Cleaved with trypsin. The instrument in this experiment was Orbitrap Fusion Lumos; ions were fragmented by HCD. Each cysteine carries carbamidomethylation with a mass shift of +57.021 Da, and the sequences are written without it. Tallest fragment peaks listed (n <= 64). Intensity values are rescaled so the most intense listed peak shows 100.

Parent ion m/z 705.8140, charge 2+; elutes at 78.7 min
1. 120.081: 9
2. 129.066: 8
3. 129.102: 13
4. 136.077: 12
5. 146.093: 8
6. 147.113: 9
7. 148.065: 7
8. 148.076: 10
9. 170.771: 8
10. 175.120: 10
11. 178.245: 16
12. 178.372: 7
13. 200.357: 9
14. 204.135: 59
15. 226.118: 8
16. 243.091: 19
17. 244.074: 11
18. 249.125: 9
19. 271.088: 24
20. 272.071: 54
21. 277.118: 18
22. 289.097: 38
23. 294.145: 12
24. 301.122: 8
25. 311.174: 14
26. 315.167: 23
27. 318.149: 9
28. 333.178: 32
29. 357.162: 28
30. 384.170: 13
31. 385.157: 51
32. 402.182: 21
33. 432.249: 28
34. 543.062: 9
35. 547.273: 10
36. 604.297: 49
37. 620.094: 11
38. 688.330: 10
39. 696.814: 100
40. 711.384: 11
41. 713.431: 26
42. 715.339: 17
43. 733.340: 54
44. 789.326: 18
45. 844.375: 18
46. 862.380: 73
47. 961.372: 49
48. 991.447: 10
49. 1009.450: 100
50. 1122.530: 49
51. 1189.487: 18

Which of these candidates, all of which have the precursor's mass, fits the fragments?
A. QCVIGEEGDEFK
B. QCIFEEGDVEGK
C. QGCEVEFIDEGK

It's B: QCIFEEGDVEGK.

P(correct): 99%
Ions assigned: 147.11: y1, 204.14: y2, 333.18: y3, 432.25: y4, 547.27: y5, 604.30: y6, 733.34: y7, 862.38: y8, 1009.45: y9, 1122.53: y10, 289.10: b2, 402.18: b3, 129.10: y1-H2O, 315.17: y3-H2O, 844.38: y8-H2O, 991.45: y9-H2O, 271.09: b2-H2O, 272.07: b2-NH3, 384.17: b3-H2O, 385.16: b3-NH3, 789.33: b6-H2O, 961.37: b8-H2O, 1189.49: b10-H2O, 696.81: prec-H2O²⁺, 249.13: internal FE-CO, 277.12: internal FE, 120.08: immonium F